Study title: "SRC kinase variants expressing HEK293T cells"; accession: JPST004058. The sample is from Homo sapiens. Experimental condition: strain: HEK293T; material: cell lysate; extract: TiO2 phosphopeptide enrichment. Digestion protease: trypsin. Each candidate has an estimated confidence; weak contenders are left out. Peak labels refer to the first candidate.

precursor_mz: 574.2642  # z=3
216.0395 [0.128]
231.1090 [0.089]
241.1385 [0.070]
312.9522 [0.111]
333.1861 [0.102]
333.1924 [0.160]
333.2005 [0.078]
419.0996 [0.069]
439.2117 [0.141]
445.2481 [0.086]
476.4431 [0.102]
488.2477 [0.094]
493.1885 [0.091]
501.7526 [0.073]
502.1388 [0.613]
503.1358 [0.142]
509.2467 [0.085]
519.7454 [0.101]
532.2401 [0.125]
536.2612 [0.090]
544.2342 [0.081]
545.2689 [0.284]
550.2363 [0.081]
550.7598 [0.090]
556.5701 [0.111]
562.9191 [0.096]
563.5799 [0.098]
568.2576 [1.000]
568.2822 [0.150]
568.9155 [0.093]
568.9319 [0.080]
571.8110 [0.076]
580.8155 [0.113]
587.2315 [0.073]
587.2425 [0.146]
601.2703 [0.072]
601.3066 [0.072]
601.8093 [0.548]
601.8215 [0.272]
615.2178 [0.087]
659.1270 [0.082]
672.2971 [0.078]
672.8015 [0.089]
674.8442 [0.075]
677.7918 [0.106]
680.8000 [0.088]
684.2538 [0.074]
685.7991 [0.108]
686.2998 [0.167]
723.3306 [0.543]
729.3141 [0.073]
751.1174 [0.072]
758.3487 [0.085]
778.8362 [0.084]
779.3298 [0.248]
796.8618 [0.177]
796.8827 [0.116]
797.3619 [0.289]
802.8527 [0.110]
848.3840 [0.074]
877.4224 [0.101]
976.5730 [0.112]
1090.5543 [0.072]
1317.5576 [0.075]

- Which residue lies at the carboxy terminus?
  Lysine, written K.

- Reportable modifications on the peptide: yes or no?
  Yes; phosphorylation on Y3.

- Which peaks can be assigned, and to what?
  y2 +WK (333.1924); y7++ (488.2477); y8++ +N (545.2689); y9++ +I (601.8093); y10++ +Y(ph) (723.3306); y11++ +F (796.8618); y8-H2O++ (536.2612); b3-NH3 (502.1388); b4-NH3 (615.2178); b10-H2O++ (685.7991); b11-H2O++ (778.8362); b11-NH3++ (779.3298); p-H2O+++ (568.2576); int(EREE) (544.2342); int(REEW) (601.2703); b10-H2O++ 13C (686.2998); y11++ 13C (797.3619)

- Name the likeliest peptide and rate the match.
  {"QFY(ph)INVEREEWK": "very strong, 99%"}